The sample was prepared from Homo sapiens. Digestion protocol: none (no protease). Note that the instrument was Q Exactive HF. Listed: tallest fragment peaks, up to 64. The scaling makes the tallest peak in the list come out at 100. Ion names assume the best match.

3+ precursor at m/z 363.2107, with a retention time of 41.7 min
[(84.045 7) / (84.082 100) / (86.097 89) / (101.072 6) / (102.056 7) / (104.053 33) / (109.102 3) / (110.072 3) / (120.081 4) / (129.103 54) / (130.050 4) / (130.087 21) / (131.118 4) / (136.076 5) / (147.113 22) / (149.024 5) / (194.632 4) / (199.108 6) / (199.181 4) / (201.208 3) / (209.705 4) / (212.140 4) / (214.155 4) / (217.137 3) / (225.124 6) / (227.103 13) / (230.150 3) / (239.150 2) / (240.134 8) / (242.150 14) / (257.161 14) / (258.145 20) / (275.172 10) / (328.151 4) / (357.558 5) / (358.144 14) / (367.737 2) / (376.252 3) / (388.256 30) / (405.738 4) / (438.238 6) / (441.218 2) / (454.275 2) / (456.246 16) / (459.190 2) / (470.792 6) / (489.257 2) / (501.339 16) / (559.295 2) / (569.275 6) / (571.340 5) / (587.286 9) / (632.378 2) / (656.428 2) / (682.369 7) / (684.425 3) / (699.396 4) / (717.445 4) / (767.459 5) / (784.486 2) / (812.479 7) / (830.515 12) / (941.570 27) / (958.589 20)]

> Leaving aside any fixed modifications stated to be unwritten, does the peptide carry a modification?
No.

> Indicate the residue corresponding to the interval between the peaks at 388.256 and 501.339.
With a residue mass of 113.084, leucine or isoleucine (L/I) matches the gap of 113.083.

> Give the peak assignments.
mz,ion
147.11,y1 +K
275.17,y2 +Q
388.26,y3 +I
194.63,y3^2+
501.34,y4 +I
632.38,y5 +M
230.15,b2 +KT
456.25,b4 +PE
587.29,b5 +M
129.10,y1-H2O
130.09,y1-NH3
257.16,y2-H2O
258.15,y2-NH3
212.14,b2-H2O
438.24,b4-H2O
569.28,b5-H2O
559.30,a5
199.11,int. TP
214.16,int. IQ-CO
227.10,int. PE
242.15,int. IQ
328.15,int. TPE
358.14,int. PEM
459.19,int. TPEM
84.05,immonium E-H2O
84.08,immonium K-NH3
86.10,immonium L/I
101.07,immonium Q
102.06,immonium E
104.05,immonium M

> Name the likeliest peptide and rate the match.
  KTPEMIIQK | 0.99

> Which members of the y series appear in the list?
y1, y2, y3, y4 and y5.

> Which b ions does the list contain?
b2, b4 and b5.

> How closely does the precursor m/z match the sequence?
Since the calculated m/z is 363.2108, the error works out to -0.4 ppm.